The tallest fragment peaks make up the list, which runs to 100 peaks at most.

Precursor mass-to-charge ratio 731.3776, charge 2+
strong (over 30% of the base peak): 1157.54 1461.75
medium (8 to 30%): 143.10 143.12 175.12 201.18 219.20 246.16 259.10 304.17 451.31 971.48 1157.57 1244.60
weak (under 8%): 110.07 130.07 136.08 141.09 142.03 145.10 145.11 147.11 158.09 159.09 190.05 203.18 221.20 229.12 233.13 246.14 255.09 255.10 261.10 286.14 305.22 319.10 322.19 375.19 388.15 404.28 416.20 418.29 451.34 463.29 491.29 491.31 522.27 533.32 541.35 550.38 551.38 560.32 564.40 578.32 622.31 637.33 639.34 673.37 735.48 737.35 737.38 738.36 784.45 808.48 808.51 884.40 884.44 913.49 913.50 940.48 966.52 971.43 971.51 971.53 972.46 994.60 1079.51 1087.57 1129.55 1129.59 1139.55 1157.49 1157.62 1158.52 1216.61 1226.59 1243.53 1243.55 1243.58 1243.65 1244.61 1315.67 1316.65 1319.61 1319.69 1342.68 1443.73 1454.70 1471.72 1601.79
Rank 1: (+304.21)-WSFSGAFEAR
Reliability: fairly confident, 90%
Modifications: an iTRAQ 8-plex tag on the N-terminus; Intensity explained: 32%; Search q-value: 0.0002; From protein: Pyruvate kinase (Ahy_A02g005572, A0A445E7K7); Organism: Arachis hypogaea; Order not fixed by the main ion series: S4-A6
Ion assignments:
* 158.09 = y1-NH3+
* 159.09 = W immonium
* 175.12 = y1+
* 246.16 = y2+
* 305.22 = whole tag
* 463.29 = a1+
* 491.29 = b1+
* 522.27 = y4+
* 560.32 = b2-H2O+
* 578.32 = b2+
* 737.35 = y7+
* 884.44 = y8+
* 940.48 = b6+
* 971.48 = y9+
* 1087.57 = b7+
* 1216.61 = b8+
* 1461.75 = p+

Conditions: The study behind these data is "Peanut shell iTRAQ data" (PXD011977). Taxonomy: Arachis hypogaea. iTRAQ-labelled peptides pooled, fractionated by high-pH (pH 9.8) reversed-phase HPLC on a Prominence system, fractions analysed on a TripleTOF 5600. Sample details: run type: fraction series; material: shell; extract: high-pH reversed-phase peptide fraction; itraq channels: mixed treatment conditions. The proteins were cleaved with trypsin. Instrument = TripleTOF 5600.